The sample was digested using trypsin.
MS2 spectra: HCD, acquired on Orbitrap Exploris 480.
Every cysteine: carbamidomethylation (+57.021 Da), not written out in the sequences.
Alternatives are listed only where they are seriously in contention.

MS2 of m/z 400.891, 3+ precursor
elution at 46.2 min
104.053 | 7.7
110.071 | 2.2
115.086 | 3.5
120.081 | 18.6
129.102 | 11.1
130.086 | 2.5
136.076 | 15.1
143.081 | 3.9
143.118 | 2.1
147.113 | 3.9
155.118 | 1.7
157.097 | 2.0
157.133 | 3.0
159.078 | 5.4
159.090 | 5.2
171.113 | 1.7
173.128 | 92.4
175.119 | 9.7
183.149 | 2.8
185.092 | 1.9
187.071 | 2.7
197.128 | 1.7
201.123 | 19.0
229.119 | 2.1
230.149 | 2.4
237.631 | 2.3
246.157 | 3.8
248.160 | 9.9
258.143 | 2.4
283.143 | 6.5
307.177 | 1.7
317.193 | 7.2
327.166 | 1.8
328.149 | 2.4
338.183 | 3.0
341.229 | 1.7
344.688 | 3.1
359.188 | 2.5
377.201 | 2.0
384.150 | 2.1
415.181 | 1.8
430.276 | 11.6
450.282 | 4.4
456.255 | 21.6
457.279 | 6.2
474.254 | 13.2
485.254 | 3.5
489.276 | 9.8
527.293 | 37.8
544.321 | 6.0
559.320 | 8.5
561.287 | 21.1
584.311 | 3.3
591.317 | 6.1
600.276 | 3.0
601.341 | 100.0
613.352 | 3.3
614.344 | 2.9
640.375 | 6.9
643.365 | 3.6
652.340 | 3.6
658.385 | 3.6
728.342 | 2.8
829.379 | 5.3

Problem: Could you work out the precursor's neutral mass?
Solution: 1199.651 Da [(m/z − 1.00728) × 3].

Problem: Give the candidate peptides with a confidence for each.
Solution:
1. RALDAISPETK [99%]

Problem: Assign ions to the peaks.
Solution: y1 at 147.113, y2 at 248.160, y3 at 377.201, y4 at 474.254, y4^2+ at 237.631, y5 at 561.287, b3 at 341.229, b4 at 456.255, b5 at 527.293, b6 at 640.375, y1-H2O at 129.102, y1-NH3 at 130.086, y2-H2O at 230.149, y3-H2O at 359.188, y4-NH3^2+ at 229.119, PET internal at 328.149, SPET internal at 415.181